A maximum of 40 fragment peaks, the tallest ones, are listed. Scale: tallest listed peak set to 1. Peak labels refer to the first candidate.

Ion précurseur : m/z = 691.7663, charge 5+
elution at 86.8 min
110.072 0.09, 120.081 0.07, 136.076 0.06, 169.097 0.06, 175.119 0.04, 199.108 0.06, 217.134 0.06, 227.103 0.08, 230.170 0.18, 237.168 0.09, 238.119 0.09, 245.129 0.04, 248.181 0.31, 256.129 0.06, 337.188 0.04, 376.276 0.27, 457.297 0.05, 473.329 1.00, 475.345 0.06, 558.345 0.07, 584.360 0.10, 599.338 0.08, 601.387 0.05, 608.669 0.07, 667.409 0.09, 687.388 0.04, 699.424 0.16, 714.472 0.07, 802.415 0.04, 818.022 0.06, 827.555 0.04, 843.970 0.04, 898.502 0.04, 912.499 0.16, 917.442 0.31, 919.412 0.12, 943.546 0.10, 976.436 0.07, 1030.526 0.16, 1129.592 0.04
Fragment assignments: 473.33 is y2, 376.28 is y1, 230.17 is whole tag, 699.42 is y4, 919.41 is b6, 943.55 is y6, 584.36 is y3-H2O, 237.17 is y2++, 238.12 is int PAS-H2O, 227.10 is int PE, 120.08 is Imm-F, 976.44 is b7, 169.10 is int PA, 217.13 is int PF-CO, 199.11 is int PE-CO, 256.13 is int PAS, 245.13 is int PF
Leading candidate: [TMT6plex]-DC[Carbamidomethyl]QTGQGPNSTVEGAVITLPASVPFPEPK[TMT6plex] - 60%
Observed mass: 3453.795 Da

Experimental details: Sample source (organism): Synechococcus elongatus PCC 7942 = FACHB-805. Digested with trypsin.